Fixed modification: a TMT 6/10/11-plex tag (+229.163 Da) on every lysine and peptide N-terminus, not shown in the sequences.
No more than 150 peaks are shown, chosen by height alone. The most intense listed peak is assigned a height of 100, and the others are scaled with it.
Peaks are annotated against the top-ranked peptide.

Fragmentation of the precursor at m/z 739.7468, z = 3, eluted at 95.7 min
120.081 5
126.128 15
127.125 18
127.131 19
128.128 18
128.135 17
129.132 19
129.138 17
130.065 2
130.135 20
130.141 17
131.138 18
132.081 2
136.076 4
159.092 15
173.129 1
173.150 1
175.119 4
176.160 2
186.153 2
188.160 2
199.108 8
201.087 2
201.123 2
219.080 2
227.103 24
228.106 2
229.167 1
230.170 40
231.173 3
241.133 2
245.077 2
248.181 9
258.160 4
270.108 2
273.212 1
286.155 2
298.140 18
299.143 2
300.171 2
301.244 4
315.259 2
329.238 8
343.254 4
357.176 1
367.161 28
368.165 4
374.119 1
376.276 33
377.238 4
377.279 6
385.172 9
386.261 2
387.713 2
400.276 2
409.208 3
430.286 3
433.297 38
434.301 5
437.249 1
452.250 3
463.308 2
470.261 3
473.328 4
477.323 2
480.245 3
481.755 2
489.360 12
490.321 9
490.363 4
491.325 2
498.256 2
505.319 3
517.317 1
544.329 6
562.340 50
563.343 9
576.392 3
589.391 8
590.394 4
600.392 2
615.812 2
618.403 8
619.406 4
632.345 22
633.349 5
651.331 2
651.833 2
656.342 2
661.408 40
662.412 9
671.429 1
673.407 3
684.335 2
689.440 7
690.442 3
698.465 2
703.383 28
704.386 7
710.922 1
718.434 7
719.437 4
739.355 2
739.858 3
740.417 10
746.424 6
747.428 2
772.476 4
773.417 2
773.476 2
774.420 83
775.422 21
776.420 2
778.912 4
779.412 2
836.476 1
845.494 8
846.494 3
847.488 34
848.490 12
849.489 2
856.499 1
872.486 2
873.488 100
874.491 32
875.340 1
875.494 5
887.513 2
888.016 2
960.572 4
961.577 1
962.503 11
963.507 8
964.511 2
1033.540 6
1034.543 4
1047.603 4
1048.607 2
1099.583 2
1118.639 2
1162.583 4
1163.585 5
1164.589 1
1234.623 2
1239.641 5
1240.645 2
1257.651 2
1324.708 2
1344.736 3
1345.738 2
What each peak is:
- 126.13: tag reporter
- 127.13: tag reporter
- 127.13: tag reporter
- 128.13: tag reporter
- 128.14: tag reporter
- 129.13: tag reporter
- 129.14: tag reporter
- 130.14: tag reporter
- 130.14: tag reporter
- 131.14: tag reporter
- 159.09: imm(W)
- 173.13: int(SL-CO)
- 199.11: int(PE-CO)
- 201.09: int(EA)
- 201.12: int(SL)
- 227.10: int(PE)
- 228.11: int(PE) 13C
- 230.17: whole tag
- 231.17: whole tag 13C
- 258.16: int(WV-CO)
- 286.16: int(WV)
- 298.14: int(PEA)
- 299.14: int(PEA) 13C
- 300.17: int(LW)
- 301.24: a1
- 329.24: b1
- 357.18: int(DAAV)
- 376.28: y1
- 377.28: y1 13C
- 385.17: int(PEAS)
- 430.29: b2
- 433.30: y2
- 434.30: y2 13C
- 498.26: int(PEASL)
- 517.32: b3
- 544.33: y3-H2O
- 562.34: y3
- 563.34: y3 13C
- 632.35: b4
- 633.35: b4 13C
- 661.41: y4
- 662.41: y4 13C
- 684.34: int(PEASLW)
- 703.38: b5
- 704.39: b5 13C
- 746.42: a6
- 747.43: a6 13C
- 774.42: b6
- 775.42: b6 13C
- 776.42: b6 13C2
- 845.49: a7
- 846.49: a7 13C
- 847.49: y5
- 848.49: y5 13C
- 849.49: y5 13C2
- 873.49: b7
- 874.49: b7 13C
- 875.49: b7 13C2
- 960.57: y6
- 961.58: y6 13C
- 1047.60: y7
- 1048.61: y7 13C
- 1099.58: b9
- 1118.64: y8
- 1239.64: b11-H2O
- 1240.65: b11-H2O 13C
- 1257.65: b11
- 1344.74: y10
- 1345.74: y10 13C
Top hit: VTSDAAVPEASLWVEGK
Assignment confidence: 99%
PTMs: only the fixed ones | Calculated mass: 2216.2094 Da | Share of listed intensity explained: 76% | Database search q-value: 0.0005 | Observed mass: 2216.219 Da

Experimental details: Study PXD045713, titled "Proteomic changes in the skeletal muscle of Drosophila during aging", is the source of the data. Organism: Drosophila melanogaster. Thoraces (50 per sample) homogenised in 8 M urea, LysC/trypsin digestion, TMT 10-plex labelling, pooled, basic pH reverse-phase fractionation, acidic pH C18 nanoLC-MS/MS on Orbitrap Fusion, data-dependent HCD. Conditions of this sample: run type: fraction series; strain: w1118; material: thorax (skeletal muscle), male; mixed conditions: age 1 week and 8 weeks; fraction: 15. Proteolytic enzyme: trypsin. The spectra come from Orbitrap Fusion, and fragmentation was by HCD.